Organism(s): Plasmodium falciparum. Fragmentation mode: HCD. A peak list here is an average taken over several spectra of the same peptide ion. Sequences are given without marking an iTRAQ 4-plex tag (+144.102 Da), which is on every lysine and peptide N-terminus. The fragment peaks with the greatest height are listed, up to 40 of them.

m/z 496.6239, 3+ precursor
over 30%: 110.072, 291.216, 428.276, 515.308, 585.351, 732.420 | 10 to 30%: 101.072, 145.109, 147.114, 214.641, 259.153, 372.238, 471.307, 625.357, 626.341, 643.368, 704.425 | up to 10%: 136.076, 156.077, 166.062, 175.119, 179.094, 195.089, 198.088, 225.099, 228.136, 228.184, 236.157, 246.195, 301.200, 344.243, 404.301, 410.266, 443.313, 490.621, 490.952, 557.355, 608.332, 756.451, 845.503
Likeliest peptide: NLVNFLQSHK (confidence 99%)
Modified residues: only the fixed ones
Bond coverage: 9 of 9
Taxon: Plasmodium falciparum
Order not shown by the fragments: none
Peak annotations:
101.072  Imm-Q
110.072  Imm-H
145.109  cleaved tag
214.641  y2^2
225.099  SH internal
259.153  b1
291.216  y1
344.243  a2
372.238  b2
410.266  y2-H2O
428.276  y2
443.313  a3
471.307  b3
490.621  precursor-H2O^3
490.952  precursor-NH3^3
515.308  y3
557.355  a4
585.351  b4
625.357  y4-H2O
626.341  y4-NH3
643.368  y4
704.425  a5
732.420  b5
756.451  y5
845.503  b6